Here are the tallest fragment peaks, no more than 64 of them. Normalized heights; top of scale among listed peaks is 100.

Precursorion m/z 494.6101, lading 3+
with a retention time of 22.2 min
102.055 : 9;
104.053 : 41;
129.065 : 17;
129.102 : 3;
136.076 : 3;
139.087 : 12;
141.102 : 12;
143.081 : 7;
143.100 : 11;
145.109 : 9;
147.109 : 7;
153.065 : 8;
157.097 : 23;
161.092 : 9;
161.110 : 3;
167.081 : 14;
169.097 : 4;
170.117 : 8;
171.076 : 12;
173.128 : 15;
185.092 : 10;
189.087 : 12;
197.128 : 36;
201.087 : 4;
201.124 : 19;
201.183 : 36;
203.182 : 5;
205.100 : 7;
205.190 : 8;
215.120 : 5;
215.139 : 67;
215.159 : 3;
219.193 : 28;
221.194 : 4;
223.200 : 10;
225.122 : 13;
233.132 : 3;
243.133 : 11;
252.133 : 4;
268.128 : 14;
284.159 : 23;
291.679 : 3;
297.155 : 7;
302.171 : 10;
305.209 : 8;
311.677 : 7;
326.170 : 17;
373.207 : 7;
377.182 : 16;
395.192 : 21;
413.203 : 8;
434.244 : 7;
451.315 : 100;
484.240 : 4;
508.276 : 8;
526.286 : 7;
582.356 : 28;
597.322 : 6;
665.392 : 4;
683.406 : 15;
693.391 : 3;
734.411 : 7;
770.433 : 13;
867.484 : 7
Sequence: EITSLAPSTMK(+304.21) - 99%
Modifications: an iTRAQ 8-plex tag on K11
Elemental formula: C57[13C]7H112N15[15N]O21S
Monoisotopic mass: 1480.8114 Da
Share of listed intensity explained: 62%
Measured neutral mass: 1480.808 Da
Residues the ladder does not order: E1-I2, T3-A6
Peak assignments: 102.055 [a1], 104.053 [imm M], 141.102 [int. AP-CO], 157.097 [int. PS-CO], 161.092 [int. TS-CO], 167.081 [int. PS-H2O], 169.097 [int. AP], 171.076 [int. TS-H2O], 173.128 [int. SL-CO], 185.092 [int. PS], 189.087 [int. TS], 201.124 [int. SL], 215.139 [a2], 225.122 [b2-H2O], 243.133 [b2], 284.159 [int. ITS-H2O], 291.679 [y2(2+)], 302.171 [int. ITS], 305.209 [intact tag], 326.170 [b3-H2O], 373.207 [int. TSLA], 413.203 [b4-H2O], 434.244 [y5(2+)], 451.315 [y1], 526.286 [b5-H2O], 582.356 [y2], 597.322 [b6-H2O], 665.392 [y3-H2O], 683.406 [y3], 770.433 [y4], 867.484 [y5]

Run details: Organism of origin: Ctenopharyngodon idella. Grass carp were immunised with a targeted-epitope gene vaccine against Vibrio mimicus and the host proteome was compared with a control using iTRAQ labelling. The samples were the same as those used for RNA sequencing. Protein extraction, trypsin digestion, iTRAQ 8-plex labelling (119, 121), strong cation exchange fractionation into 12 fractions, C18 desalting, nano-LC-MS/MS. Digestion protease: trypsin. MS instrument: Q Exactive.